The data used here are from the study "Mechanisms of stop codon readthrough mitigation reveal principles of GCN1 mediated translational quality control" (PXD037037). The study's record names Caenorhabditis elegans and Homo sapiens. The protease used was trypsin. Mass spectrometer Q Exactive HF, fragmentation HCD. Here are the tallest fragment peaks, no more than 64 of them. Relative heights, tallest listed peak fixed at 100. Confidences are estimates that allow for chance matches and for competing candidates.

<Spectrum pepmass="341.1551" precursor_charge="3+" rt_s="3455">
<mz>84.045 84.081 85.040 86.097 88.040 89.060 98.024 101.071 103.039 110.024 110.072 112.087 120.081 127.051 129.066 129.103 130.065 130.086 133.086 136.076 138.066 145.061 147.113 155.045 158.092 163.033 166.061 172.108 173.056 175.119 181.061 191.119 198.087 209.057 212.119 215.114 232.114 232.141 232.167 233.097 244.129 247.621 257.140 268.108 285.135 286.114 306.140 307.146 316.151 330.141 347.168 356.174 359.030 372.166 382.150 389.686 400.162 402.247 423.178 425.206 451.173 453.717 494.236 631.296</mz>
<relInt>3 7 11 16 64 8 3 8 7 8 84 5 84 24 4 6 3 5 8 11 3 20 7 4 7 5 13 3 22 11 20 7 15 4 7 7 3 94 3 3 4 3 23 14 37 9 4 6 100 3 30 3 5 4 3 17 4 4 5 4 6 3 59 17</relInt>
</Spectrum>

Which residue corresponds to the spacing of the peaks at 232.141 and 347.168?
The gap is 115.027, which matches aspartate (D), residue mass 115.027.

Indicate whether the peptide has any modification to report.
No modification to report.

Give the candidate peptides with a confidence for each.
- DGAFHFDGR: 0.99

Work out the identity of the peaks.
y1: 175.119
y2: 232.141
y3: 347.168
y4: 494.236
y4 2+: 247.621
y5: 631.296
y5 2+: 316.151
y6 2+: 389.686
y7 2+: 425.206
y8 2+: 453.717
b2: 173.056
y1-NH3: 158.092
y2-NH3: 215.114
y3-NH3: 330.141
y5-H2O 2+: 307.146
b2-H2O: 155.045
a1: 88.040
a2: 145.061
GA-CO internal: 101.071
GA internal: 129.066
FH-CO internal: 257.140
FH internal: 285.135
AFH internal: 356.174
HFD internal: 400.162
immonium H: 110.072
immonium R-NH3: 112.087
immonium F: 120.081